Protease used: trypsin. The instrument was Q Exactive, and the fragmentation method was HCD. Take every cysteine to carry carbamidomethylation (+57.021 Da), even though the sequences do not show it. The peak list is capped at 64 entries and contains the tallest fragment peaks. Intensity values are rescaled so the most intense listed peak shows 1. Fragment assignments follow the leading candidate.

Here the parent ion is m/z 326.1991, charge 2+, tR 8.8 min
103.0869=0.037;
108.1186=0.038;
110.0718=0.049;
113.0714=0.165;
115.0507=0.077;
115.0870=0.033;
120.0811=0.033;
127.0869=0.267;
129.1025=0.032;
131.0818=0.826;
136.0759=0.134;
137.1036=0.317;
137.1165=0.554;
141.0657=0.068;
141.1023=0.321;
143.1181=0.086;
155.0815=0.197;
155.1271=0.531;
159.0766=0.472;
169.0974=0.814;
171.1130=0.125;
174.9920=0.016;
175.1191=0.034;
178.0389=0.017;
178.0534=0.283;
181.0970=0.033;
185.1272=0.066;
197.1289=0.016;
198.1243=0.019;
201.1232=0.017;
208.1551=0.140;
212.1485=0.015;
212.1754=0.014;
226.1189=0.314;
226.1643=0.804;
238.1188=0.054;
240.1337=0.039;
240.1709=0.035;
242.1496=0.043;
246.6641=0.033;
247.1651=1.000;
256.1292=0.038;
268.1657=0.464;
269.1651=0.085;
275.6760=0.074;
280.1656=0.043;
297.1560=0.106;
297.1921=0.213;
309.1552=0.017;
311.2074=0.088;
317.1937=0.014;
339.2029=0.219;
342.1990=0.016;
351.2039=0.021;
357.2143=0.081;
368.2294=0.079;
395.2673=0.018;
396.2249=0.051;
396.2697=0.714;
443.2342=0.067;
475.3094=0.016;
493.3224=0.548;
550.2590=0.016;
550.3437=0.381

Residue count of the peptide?
7 residues long.

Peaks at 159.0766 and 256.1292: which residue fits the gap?
Taking the difference yields 97.0526, in agreement with proline (P), residue mass 97.0528.

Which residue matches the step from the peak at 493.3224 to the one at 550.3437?
The peaks are 57.0213 apart, matching glycine (G) with residue mass 57.0215.

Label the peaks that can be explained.
127.09,int. GP-CO
131.08,a2
137.12,y1-H2O
141.07,b2-H2O
141.10,int. PA-CO
143.12,int. AV-CO
155.08,int. GP
155.13,y1
159.08,b2
169.10,int. PA
171.11,int. AV
208.16,y2-H2O
226.12,int. GPA
226.16,y2
238.12,b3-H2O
242.15,int. AVA
247.17,y5^2
256.13,b3
268.17,int. PAV
275.68,y6^2
309.16,b4-H2O
317.19,p-H2O^2
339.20,int. PAVA
396.27,y4
493.32,y5
550.34,y6

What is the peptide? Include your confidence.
{"TGPAVAK[Label:13C(6)15N(2)]": "98%"}

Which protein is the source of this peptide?
Treacle protein (TCOF1, Q13428), residues 394 to 400.

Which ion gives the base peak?
m/z 247.1651, ion y5^2, the last 5 residues (PAVAK), charge 2+.

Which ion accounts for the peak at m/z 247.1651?
Ion: y5^2. m/z: 247.1651. Corresponds to the last 5 residues (PAVAK), charge 2+.

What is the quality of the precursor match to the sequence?
From the calculated m/z, 326.1994, an error of -1.0 ppm follows.